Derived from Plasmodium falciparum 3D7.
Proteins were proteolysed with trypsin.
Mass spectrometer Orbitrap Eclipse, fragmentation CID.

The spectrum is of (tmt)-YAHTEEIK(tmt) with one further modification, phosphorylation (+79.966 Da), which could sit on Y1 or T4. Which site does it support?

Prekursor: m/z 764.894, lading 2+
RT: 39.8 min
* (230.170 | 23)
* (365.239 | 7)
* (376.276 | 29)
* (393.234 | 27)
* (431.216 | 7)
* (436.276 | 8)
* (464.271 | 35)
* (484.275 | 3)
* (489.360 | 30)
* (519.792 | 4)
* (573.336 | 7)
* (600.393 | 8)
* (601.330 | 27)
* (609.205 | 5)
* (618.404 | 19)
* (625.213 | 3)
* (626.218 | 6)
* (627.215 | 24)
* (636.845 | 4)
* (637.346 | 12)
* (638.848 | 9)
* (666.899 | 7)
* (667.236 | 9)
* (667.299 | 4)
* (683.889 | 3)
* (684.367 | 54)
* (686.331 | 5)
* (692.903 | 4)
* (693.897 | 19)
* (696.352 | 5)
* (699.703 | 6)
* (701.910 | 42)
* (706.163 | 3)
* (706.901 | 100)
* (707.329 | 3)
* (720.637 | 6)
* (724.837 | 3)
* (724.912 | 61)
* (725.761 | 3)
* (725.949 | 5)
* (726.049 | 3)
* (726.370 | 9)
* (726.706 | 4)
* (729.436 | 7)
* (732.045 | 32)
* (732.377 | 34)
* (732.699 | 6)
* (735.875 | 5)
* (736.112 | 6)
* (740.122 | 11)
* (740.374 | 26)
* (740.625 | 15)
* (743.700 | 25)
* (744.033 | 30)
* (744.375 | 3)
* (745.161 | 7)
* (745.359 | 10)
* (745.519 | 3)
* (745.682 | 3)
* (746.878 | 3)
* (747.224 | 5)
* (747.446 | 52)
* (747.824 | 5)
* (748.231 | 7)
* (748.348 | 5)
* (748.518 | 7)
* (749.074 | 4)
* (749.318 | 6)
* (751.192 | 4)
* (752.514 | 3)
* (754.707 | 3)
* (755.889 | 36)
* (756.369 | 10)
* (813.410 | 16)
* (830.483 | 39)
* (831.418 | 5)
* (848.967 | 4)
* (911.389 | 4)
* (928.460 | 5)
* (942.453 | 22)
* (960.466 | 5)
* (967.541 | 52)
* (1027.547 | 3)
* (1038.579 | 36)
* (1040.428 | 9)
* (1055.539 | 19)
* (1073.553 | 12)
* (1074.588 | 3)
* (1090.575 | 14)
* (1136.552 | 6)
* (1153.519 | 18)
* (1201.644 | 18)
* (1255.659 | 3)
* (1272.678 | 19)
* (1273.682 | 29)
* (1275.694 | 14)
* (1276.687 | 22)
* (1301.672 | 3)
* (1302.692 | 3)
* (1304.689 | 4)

T4 bears the modification, and the peptide is (tmt)-YAHT(ph)EEIK(tmt). The site that agrees with b1 at 393.234, b2 at 464.271 and b3 at 601.330 is T4 and not Y1.

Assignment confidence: 99%
Peak annotations: cleaved tag 230.170 | a1 365.239 | y1 376.276 | b1 393.234 | a2 436.276 | b2 464.271 | y6-H3PO4++ 484.275 | y2 489.360 | y7-H3PO4++ 519.792 | a3 573.336 | y3-H2O 600.393 | b3 601.330 | y3 618.404 | b4-H3PO4 684.367 | y4-H2O 729.436 | y4 747.446 | parent-H2O++ 755.889 | b5-H3PO4 813.410 | y5-H3PO4 830.483 | b5 911.389 | y5 928.460 | b6-H3PO4 942.453 | y6-H3PO4 967.541 | y7-H3PO4 1038.579 | b6 1040.428 | b7-H3PO4 1055.539 | y7 1136.552 | b7 1153.519